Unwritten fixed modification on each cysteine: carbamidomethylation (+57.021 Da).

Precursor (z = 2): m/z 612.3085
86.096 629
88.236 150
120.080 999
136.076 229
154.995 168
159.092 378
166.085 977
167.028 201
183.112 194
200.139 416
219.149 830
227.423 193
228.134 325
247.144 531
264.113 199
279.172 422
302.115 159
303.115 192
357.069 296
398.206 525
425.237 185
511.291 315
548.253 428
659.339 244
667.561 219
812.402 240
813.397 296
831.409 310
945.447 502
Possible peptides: {"VFWDPSVNLF": 0.99}
Modified residues: none
Calculated monoisotopic mass: 1222.6023 Da
Precursor mass error: +0.2 ppm
Cleavages seen: 5 of 9
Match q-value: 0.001
Neutral mass: 1222.602 Da
Specificity: one end was not made by the enzyme
Interpreted peaks: [(86.096, "imm(L/I)"), (120.080, "imm(F)"), (159.092, "imm(W)"), (166.085, "y_1"), (200.139, "int. NL-CO"), (219.149, "a_2"), (228.134, "int. NL"), (247.144, "b_2"), (279.172, "y_2"), (302.115, "int. WD"), (398.206, "int. PSVN"), (511.291, "int. PSVNL"), (548.253, "b_4"), (659.339, "y_6-NH3"), (813.397, "b_7-H2O"), (831.409, "b_7"), (945.447, "b_8")]

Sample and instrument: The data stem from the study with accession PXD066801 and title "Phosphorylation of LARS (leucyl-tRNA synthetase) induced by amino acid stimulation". Species of origin: Homo sapiens. The protease here was trypsin. Analysis was carried out on Orbitrap Eclipse.